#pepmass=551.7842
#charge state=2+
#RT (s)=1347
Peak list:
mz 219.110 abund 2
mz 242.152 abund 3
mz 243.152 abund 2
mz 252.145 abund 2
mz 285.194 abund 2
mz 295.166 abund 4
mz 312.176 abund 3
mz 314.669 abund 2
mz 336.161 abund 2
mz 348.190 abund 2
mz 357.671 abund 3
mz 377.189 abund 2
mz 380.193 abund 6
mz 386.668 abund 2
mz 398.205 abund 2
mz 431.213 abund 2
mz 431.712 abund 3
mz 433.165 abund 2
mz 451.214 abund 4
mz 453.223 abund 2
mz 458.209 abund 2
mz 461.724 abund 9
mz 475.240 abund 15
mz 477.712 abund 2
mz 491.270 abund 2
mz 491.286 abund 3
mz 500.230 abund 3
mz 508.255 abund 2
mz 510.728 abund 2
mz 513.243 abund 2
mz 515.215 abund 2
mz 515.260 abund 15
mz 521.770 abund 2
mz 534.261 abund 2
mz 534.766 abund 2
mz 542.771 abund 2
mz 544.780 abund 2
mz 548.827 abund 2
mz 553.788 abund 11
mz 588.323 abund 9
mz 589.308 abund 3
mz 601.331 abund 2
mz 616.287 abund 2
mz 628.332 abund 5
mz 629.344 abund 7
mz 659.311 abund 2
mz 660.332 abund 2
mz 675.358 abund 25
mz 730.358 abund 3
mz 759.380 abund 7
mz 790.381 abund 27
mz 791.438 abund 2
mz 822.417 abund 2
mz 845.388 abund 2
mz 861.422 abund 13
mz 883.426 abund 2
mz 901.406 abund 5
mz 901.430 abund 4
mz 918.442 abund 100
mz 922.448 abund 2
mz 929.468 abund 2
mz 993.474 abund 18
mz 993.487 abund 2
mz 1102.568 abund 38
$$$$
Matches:
#1 ALGADSLYHR | 0.99
Calculated mass: 1101.5567 Da
Error: -2.6 ppm
Matched intensity: 61%
Backbone bonds with an ion: 7 of 9
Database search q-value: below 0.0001
Protein match: Ceramide hydroxylase (cerH, A0A0H3C677)
Taxon: Caulobacter vibrioides
Order taken from the database: A1-L2, H9-R10
Ions assigned: 312.176 is y2 | 475.240 is y3 | 588.323 is y4 | 675.358 is y5 | 790.381 is y6 | 861.422 is y7 | 431.213 is y7²⁺ | 918.442 is y8 | 242.152 is b3 | 628.332 is b7 | 458.209 is y3-NH3 | 901.406 is y8-NH3 | 451.214 is y8-NH3²⁺ | 542.771 is prec-H2O²⁺ | 1102.568 is prec

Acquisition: Sampled organism(s): Caulobacter vibrioides NA1000. Conditions of this sample: strain: NA1000; medium: PYE. Protease: trypsin. The instrument in this experiment was timsTOF Pro.